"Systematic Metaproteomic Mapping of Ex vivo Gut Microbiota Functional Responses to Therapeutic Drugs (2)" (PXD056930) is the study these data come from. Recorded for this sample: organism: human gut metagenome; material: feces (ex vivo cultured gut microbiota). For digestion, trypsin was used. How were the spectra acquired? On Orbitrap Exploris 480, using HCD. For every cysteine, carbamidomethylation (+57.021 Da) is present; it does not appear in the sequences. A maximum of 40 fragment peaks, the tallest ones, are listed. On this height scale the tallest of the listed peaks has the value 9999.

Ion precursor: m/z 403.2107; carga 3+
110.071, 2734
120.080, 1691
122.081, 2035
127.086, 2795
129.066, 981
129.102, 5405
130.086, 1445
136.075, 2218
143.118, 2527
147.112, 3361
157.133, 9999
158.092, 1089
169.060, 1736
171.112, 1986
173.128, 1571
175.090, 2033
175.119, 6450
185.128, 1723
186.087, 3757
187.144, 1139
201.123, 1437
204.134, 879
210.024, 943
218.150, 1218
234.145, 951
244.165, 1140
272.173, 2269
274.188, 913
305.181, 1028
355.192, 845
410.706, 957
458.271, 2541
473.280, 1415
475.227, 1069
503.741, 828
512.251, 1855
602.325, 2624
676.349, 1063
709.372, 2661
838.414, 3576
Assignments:
157.133: a2
175.119: y1
186.087: internal GQ
838.414: y8
110.071: Imm-H
709.372: y7
458.271: y4
143.118: internal IG-CO
272.173: y2
171.112: internal IG
512.251: y10^2
185.128: b2
158.092: y1-NH3
475.227: y9-NH3^2
410.706: y8-H2O^2
355.192: y7^2
503.741: y10-NH3^2
Best candidate: AIGQEGGHSVPR
Confidence: 99%
Mods: none; Elemental formula: C50H82N18O17; Calculated mass: 1206.6105 Da; Precursor mass error: -0.2 ppm; Matched intensity: 54%; Bond coverage: 6 of 11; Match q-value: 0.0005; Cleavage: one end was not made by the enzyme; Residues whose order the peaks leave open: A1-I2, G3-Q4, G6-H8, S9-V10